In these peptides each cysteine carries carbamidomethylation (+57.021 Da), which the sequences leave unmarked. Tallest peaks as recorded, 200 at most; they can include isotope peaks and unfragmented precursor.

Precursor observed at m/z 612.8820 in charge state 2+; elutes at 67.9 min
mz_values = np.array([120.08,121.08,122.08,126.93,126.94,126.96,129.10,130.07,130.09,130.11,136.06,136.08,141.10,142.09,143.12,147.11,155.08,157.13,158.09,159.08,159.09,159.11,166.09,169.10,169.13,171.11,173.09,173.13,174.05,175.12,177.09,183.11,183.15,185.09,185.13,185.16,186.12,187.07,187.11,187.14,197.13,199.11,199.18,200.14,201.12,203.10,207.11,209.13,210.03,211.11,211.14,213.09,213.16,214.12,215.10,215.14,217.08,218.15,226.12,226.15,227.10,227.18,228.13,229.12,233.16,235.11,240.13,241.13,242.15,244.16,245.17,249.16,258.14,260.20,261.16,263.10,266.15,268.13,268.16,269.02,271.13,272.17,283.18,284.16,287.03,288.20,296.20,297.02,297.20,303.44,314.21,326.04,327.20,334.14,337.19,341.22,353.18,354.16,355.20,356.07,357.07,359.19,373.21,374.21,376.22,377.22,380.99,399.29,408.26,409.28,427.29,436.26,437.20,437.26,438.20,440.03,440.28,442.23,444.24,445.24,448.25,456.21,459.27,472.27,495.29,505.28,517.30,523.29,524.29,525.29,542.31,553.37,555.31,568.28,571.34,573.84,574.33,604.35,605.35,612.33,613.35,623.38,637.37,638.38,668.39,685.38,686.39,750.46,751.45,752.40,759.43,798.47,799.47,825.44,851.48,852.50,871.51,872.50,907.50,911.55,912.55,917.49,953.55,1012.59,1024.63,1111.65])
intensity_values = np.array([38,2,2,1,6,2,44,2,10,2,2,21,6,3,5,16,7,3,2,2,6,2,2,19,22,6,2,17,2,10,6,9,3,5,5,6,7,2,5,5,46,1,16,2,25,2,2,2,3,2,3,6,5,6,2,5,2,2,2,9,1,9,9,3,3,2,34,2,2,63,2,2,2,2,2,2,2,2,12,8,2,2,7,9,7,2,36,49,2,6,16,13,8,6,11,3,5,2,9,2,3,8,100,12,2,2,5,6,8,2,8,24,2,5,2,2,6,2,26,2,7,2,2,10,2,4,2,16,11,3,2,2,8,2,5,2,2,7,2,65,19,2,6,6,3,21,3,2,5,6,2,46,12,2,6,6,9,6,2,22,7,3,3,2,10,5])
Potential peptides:
* LSLILNVIDPK, 99%
Theoretical neutral mass: 1223.7489 Da; Precursor mass error: +0.4 ppm; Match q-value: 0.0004; Neutral mass: 1223.749 Da
What each peak is: y1-H2O 129.10; y1-NH3 130.09; y1-H2O 13C 130.11; y1 147.11; a2 173.13; b2-H2O 183.11; b2 201.12; y2-H2O 226.15; y2 244.16; y2 13C 245.17; b3-H2O 296.20; b3-H2O 13C 297.20; b3 314.21; int. LNV 327.20; int. ILN 341.22; y3 359.19; a4 399.29; b4-H2O 409.28; b4 427.29; int. ILNV 440.28; int. NVID 442.23; y4 472.27; y5 571.34; y6 685.38; y6 13C 686.39; y7 798.47; y7 13C 799.47; y8 911.55; y8 13C 912.55; y9 1024.63

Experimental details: The proteins underwent trypsin digestion. MS/MS fragmentation: HCD.